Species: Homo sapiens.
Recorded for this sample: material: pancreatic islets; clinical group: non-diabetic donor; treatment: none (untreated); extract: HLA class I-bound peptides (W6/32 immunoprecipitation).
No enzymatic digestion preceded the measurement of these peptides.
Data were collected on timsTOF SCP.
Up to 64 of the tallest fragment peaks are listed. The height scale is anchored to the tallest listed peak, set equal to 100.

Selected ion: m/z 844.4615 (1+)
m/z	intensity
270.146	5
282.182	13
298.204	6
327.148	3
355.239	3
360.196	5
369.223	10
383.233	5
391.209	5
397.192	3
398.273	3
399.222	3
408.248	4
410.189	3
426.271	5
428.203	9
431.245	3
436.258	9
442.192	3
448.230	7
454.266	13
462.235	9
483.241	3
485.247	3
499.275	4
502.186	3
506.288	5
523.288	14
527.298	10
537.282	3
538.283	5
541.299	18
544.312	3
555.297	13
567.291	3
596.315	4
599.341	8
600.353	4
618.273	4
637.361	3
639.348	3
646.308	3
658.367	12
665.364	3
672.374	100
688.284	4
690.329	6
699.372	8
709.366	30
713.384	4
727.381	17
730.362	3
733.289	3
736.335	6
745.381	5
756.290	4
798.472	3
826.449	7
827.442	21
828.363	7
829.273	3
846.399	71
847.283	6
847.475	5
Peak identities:
ion	m/z
y6	672.374
b7-H2O	709.366
parent-NH3	827.442
b6	541.299
b7	727.381
b6-H2O	523.288
b5	454.266
int. PLASW	555.297
int. APL	282.182
y4	462.235
b5-H2O	436.258
parent-H2O	826.449
b4	383.233
a5	426.271
b3	270.146
a4	355.239
ID: TAPLASWV
Reliability: high
Modifications: none; Formula: C40H61N9O11; Mass error: +6.1 ppm; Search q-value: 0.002; From protein: Synaptopodin (SYNPO, Q8N3V7); Location: 571-578; Protein's organism: Homo sapiens; Observed mass: 843.454 Da